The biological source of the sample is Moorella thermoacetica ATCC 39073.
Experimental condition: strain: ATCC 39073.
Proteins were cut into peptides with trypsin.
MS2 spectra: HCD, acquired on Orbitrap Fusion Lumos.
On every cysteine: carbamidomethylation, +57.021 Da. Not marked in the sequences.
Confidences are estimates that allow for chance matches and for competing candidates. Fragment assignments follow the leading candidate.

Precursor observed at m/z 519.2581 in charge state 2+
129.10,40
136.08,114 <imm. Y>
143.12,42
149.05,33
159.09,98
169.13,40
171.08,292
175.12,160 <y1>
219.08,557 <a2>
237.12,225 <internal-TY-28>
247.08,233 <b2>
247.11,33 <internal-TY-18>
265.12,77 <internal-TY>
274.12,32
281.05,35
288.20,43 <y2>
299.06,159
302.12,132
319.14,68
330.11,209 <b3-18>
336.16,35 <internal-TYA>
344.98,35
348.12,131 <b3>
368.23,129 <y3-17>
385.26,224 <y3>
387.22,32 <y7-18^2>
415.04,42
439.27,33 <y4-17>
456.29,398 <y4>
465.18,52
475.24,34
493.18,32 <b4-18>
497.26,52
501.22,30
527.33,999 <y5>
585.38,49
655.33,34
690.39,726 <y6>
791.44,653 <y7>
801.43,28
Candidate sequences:
#1 DMTYAAPLR | 99%
PTMs: none
Molecular formula: C45H72N12O14S
Monoisotopic mass: 1036.5012 Da
Precursor mass error: +0.5 ppm
Bond coverage: 7 of 8
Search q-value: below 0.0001
Precursor neutral mass: 1036.502 Da
Residues the ladder does not order: D1-M2